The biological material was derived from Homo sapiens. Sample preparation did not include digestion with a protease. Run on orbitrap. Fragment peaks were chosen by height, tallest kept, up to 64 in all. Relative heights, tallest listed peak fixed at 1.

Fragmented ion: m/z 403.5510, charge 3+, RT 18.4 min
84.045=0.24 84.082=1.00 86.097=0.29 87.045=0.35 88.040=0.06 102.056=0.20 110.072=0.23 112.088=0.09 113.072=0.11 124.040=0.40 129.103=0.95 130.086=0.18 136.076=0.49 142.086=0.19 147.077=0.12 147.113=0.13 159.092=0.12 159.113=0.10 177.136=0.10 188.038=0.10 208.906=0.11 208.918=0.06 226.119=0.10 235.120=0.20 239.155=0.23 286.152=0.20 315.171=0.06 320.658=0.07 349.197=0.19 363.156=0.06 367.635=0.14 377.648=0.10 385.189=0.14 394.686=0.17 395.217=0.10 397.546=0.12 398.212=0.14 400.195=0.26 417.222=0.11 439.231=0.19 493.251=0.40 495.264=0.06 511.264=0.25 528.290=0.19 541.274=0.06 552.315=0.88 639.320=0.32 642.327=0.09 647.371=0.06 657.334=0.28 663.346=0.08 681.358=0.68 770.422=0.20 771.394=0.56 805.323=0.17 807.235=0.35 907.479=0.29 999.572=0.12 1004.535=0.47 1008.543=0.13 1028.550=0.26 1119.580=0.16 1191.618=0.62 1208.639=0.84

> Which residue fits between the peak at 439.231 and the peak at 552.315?
Taking the difference yields 113.084, in agreement with leucine or isoleucine (L/I), residue mass 113.084.

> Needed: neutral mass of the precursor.
It is 1207.631 Da, since (m/z − 1.00728) × 3 gives that value.

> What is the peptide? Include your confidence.
RENKEIRTY
Probability: 99%

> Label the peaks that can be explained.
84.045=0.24[Imm-E-H2O] 84.082=1.00[Imm-K-NH3] 86.097=0.29[Imm-L/I] 87.045=0.35[?] 88.040=0.06[?] 102.056=0.20[Imm-E] 110.072=0.23[?] 112.088=0.09[Imm-R-NH3] 113.072=0.11[?] 124.040=0.40[?] 129.103=0.95[?] 130.086=0.18[?] 136.076=0.49[Imm-Y] 142.086=0.19[?] 147.077=0.12[?] 147.113=0.13[?] 159.092=0.12[?] 159.113=0.10[?] 177.136=0.10[?] 188.038=0.10[?] 208.906=0.11[?] 208.918=0.06[?] 226.119=0.10[?] 235.120=0.20[?] 239.155=0.23[?] 286.152=0.20[b2] 315.171=0.06[?] 320.658=0.07[b5-NH3++] 349.197=0.19[?] 363.156=0.06[?] 367.635=0.14[?] 377.648=0.10[?] 385.189=0.14[?] 394.686=0.17[?] 395.217=0.10[?] 397.546=0.12[precursor-H2O+++] 398.212=0.14[?] 400.195=0.26[b3] 417.222=0.11[?] 439.231=0.19[y3] 493.251=0.40[?] 495.264=0.06[?] 511.264=0.25[b4-NH3] 528.290=0.19[b4] 541.274=0.06[?] 552.315=0.88[y4] 639.320=0.32[b5-H2O] 642.327=0.09[?] 647.371=0.06[?] 657.334=0.28[b5] 663.346=0.08[y5-H2O] 681.358=0.68[y5] 770.422=0.20[b6] 771.394=0.56[?] 805.323=0.17[?] 807.235=0.35[?] 907.479=0.29[?] 999.572=0.12[?] 1004.535=0.47[?] 1008.543=0.13[?] 1028.550=0.26[?] 1119.580=0.16[?] 1191.618=0.62[?] 1208.639=0.84[precursor]